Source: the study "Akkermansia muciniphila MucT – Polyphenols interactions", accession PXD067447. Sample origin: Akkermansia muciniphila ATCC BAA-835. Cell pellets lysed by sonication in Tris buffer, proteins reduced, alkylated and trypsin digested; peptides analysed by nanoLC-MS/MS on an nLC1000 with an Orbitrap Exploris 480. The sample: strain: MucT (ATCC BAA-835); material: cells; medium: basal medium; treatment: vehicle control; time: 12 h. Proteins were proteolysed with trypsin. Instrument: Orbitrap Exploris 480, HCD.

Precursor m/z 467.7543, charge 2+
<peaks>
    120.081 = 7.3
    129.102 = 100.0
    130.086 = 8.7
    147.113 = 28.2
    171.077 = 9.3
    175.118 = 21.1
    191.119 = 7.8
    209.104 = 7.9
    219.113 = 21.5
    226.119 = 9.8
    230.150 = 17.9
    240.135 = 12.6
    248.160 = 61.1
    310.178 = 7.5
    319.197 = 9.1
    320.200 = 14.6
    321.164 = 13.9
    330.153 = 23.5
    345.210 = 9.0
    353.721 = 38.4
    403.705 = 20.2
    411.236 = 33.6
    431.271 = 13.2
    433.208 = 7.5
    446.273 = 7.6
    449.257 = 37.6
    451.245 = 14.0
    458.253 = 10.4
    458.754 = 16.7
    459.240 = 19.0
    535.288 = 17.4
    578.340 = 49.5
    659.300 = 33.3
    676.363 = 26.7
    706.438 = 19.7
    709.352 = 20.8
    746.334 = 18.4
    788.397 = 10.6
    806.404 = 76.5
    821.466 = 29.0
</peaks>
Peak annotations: 147.113 = y1+ +K; 310.178 = y2+ +Y; 535.288 = y4+ +PQ; 709.352 = y6+ +SS; 806.404 = y7+ +P; 403.705 = y7++; 788.397 = b7+; 129.102 = y1-H2O+; 130.086 = y1-NH3+; 240.135 = b5-H2O++; 459.240 = p-NH3++
Call: KPSSPQYK (99%)
PTMs: none
Chemical formula: C42H67N11O13
Calculated monoisotopic mass: 933.4920 Da
Precursor mass error: +2.2 ppm
Explained intensity: 35%
Bonds covered: 5 of 7
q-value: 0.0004
Likely interfering peptide: IDKFQKR, charge 2, m/z 467.78; its peaks: 175.118 = y1+; 431.271 = y3+; 578.340 = y4+; 706.438 = y5+; 821.466 = y6+